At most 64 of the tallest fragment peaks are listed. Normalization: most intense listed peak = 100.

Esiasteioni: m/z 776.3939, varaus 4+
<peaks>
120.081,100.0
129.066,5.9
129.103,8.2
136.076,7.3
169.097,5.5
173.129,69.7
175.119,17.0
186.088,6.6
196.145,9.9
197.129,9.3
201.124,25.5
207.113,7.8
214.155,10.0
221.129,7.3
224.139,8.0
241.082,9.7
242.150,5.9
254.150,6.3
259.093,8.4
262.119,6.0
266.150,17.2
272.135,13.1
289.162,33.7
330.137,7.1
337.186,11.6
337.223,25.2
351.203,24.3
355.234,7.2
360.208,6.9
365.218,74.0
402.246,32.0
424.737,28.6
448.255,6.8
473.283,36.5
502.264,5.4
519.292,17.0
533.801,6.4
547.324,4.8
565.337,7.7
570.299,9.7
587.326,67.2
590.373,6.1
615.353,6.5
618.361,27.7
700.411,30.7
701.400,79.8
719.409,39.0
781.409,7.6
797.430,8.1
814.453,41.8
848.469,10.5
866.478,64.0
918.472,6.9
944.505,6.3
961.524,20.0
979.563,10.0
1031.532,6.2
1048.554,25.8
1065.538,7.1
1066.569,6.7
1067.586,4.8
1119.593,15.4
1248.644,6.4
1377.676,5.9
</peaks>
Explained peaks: 120.08 imm. F | 169.10 int. PA | 173.13 a2 | 175.12 y1 | 186.09 int. GQ | 197.13 int. VP | 201.12 b2 | 241.08 int. EE-18 | 254.15 int. VPG | 259.09 int. EE | 262.12 int. FN | 266.15 int. PPA | 272.14 y2-17 | 289.16 y2 | 365.22 int. VPPA | 402.25 y3 | 448.26 b5-18 | 473.28 y4 | 502.26 int. PGVTF | 519.29 int. PPAVPG | 547.32 b6-18 | 565.34 b6 | 570.30 y5-17 | 587.33 y5 | 615.35 int. PGVTFL | 700.41 y6 | 701.40 b8-18 | 719.41 b8 | 797.43 y7-17 | 814.45 y7 | 961.52 y8 | 1031.53 y9-17 | 1048.55 y9 | 1119.59 y10 | 1248.64 y11 | 1377.68 y12
Interpretation: TVPPAVPGVTFLSGGQSEEEASFNLNAINR at M+1 (90%)
Intensity explained: 72%
Bond coverage: 15 of 29
Source protein: Fructose-bisphosphate aldolase C (ALDOC, P09972)
Protein positions: 260-289
Residues whose order the peaks leave open: T1-V2, P3-V6, P7-G8, V9-E18

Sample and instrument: Sample: Homo sapiens. The enzyme used for digestion was trypsin. Note that fragmentation was by HCD.